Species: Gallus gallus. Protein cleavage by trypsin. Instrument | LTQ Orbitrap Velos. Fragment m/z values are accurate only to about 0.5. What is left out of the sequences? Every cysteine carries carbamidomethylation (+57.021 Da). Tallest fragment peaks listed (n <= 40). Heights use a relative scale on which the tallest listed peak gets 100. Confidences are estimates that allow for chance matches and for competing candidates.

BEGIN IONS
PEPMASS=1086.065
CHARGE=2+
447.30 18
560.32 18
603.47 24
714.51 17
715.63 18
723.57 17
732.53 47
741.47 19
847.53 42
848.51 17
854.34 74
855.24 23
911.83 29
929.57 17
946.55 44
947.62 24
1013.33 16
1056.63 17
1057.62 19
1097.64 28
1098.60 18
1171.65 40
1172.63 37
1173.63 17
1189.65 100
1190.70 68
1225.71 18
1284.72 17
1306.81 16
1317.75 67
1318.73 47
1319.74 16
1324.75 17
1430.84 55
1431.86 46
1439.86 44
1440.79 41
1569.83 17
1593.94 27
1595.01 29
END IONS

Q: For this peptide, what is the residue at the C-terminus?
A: Residue: lysine (K).

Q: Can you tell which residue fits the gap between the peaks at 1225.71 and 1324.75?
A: For a gap of 99.04, the match is valine (V), with residue mass 99.07.

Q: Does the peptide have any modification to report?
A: No reportable modification.

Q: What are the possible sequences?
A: SYVDLYLKDKVDETGNALK, 99%

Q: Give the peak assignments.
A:
447.30 → b(4)-H2O
560.32 → b(5)-H2O
603.47 → y(6)
714.51 → y(7)-H2O
723.57 → b(6)-H2O
732.53 → y(7)
741.47 → b(6)
847.53 → y(8)
848.51 → y(8) isotope
854.34 → y(15)^2+ or b(7)
911.83 → y(16)^2+
929.57 → y(9)-NH3
946.55 → y(9)
947.62 → y(9) isotope
1013.33 → b(18)^2+
1056.63 → y(10)-H2O
1057.62 → y(10)-NH3
1097.64 → b(9)
1098.60 → b(9) isotope
1189.65 → y(11)
1190.70 → y(11) isotope
1225.71 → b(10)
1306.81 → b(11)-H2O
1317.75 → y(12)
1318.73 → y(12) isotope
1324.75 → b(11)
1430.84 → y(13)
1431.86 → y(13) isotope
1439.86 → b(12)
1440.79 → b(12) isotope
1593.94 → y(14)
1595.01 → y(14) isotope

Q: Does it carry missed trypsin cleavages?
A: 2 skipped, after K8 and K10.

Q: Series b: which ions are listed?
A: b6, b9, b10, b11, b12 and b18.

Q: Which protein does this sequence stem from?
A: DNA topoisomerase 2-alpha (TOP2A, O42130), residues 270 to 288.

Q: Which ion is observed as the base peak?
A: Ion: y(11). m/z: 1189.65. Corresponds to the last 11 residues (DKVDETGNALK), charge 1+.